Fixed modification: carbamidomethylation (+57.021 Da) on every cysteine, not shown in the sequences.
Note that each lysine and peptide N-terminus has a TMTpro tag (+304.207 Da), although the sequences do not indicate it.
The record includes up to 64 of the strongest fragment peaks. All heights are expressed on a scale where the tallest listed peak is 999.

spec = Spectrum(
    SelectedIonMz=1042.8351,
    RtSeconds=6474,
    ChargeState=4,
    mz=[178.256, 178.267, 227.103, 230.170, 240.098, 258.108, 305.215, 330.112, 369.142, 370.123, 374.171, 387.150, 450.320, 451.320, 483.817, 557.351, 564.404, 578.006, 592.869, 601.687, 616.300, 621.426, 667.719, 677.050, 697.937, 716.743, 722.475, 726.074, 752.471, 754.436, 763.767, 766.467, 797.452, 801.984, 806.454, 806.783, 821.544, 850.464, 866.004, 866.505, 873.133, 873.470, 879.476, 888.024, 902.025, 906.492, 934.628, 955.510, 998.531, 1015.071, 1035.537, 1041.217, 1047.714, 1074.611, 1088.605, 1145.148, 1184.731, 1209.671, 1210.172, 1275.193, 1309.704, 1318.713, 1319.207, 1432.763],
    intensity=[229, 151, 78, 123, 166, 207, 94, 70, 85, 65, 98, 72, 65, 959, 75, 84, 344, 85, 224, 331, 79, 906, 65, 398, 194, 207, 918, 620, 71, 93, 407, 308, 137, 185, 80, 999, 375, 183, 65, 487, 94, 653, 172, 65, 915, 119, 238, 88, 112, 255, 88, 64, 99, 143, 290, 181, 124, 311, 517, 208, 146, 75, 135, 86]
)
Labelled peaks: 227.103 (int PE), 240.098 (int EQ-H2O), 258.108 (int EQ), 305.215 (cleaved tag), 369.142 (int EQE-H2O), 374.171 (int PEF), 387.150 (int EQE), 451.320 (y1+), 483.817 (b3++), 557.351 (b4++), 564.404 (y2+), 578.006 (b10+++), 592.869 (b5++), 601.687 (b11+++), 616.300 (int PEFIE), 621.426 (y3+), 677.050 (b13+++), 697.937 (b7++), 722.475 (y4+), 726.074 (b14+++), 763.767 (b15+++), 766.467 (b8++), 801.984 (b9++), 806.783 (b16+++), 821.544 (y5+), 850.464 (b17+++), 866.505 (b10++), 879.476 (b18+++), 902.025 (b11++), 934.628 (y6+), 955.510 (b20+++), 1015.071 (b13++), 1041.217 (b22+++), 1047.714 (y7+), 1088.605 (b14++), 1145.148 (b15++), 1184.731 (b5+), 1209.671 (b16++), 1210.172 (b16++ iso1), 1275.193 (b17++), 1309.704 (b18-H2O++), 1318.713 (b18++), 1319.207 (y21++), 1432.763 (b20++)
Top hit: TKQFAPIHAEAPEFIEMSVEQEILVTGIK (99%)
Modified residues: only the fixed ones; Formula: C172[13C]21H310N38[15N]6O54S; Monoisotopic mass: 4167.3111 Da; Error: +0.0 ppm; Source protein: ATP synthase F(1) complex catalytic subunit beta, mitochondrial (Atp5f1b, P56480); Position in protein: 160-188; Protein's organism: Mus musculus; Residues the ladder does not order: T1-Q3, P6-I7, P12-E13, V19-E20, Q21-E22

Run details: Biological source: Mus musculus. Experimental condition: material: heart. The peptides result from digestion with trypsin. Recorded with HCD fragmentation (instrument: Orbitrap Fusion Lumos).